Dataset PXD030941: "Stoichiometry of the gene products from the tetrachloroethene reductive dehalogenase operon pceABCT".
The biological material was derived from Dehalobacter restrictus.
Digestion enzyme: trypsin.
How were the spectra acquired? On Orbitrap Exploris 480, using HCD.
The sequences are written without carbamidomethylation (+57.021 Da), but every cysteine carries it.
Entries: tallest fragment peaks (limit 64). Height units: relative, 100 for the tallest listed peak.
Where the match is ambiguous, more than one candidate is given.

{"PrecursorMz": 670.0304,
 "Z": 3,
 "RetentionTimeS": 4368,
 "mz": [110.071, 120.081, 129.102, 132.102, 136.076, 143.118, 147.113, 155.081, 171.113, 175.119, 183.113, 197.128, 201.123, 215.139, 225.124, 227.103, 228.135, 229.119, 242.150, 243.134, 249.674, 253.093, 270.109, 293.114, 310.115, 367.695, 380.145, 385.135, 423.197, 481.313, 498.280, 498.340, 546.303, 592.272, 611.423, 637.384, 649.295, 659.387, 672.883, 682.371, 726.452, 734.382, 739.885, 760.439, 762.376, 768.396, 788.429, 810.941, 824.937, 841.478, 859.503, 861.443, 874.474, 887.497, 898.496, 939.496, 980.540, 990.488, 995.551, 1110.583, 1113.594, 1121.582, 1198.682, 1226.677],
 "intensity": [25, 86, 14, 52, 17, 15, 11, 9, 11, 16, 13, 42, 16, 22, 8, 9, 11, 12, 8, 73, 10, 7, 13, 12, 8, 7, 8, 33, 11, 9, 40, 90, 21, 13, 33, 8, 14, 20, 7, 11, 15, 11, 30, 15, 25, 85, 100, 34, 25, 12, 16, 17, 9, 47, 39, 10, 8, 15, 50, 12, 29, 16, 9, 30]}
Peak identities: y1 = 132.102, y10 = 1121.582, b4 = 546.303, b5 = 659.387, b6 = 788.429, b7 = 887.497, b9 = 1113.594, b10 = 1226.677, b11++ = 682.371, b12++ = 739.885, b13++ = 768.396, b14++ = 824.937, b15++ = 874.474, y2-H2O = 243.134, a6 = 760.439, a7 = 859.503, a10 = 1198.682, int GI-CO = 143.118, int GI = 171.113, int VP = 197.128, int EV-CO = 201.123, int PE = 227.103, int EV = 229.119, int HD = 253.093, int HDG = 310.115, int IHDG = 423.197, int PEIHD = 592.272, int PEIHDG = 649.295, Imm-H = 110.071, Imm-F = 120.081
Call: RLFELEVPEIHDGIVEI
Est. probability: 0.50
Competing matches: RLFELEVPEIHDGLVEI (prob. 0.50)
The sequence fits with Ile and with Leu.